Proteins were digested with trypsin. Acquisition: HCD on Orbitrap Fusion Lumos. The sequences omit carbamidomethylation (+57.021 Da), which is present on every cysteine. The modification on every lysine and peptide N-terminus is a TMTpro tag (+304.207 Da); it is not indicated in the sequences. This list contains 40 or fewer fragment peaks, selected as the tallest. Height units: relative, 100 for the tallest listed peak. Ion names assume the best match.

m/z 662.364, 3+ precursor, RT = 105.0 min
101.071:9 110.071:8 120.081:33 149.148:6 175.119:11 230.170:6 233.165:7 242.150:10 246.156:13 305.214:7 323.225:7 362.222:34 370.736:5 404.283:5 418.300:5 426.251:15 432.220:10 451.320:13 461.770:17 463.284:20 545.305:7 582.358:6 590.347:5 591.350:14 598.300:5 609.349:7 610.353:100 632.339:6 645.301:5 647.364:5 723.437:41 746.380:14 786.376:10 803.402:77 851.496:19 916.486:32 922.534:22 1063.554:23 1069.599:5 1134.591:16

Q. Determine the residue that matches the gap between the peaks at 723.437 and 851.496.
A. The peaks are 128.059 apart, matching glutamine (Q) with residue mass 128.059.

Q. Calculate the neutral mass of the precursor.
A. First m/z − 1.00728, then × 3: 1984.070 Da.

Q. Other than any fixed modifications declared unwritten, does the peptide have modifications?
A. No, none to report.

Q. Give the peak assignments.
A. y(1) +R 175.119, y(2) +A 246.156, y(4) +GE 432.220, y(5) +L 545.305, y(6) +S 632.339, y(7) +N 746.380, y(8) +G 803.402, y(9) +L 916.486, y(10) +F 1063.554, y(11) +A 1134.591, b(2) +SA 463.284, b(3) +F 610.353, b(4) +L 723.437, b(5) +Q 851.496, b(6) +A 922.534, b(7) +F 1069.599, y(8)-NH3 786.376, a(3) 582.358, internal LQ 242.150, Imm-Q 101.071, Imm-F 120.081, whole tag 305.214

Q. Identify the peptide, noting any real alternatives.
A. SAFLQAFLGNSLGEAR (0.99)

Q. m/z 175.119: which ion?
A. m/z 175.119, ion y(1), the last residue (R), charge 1+.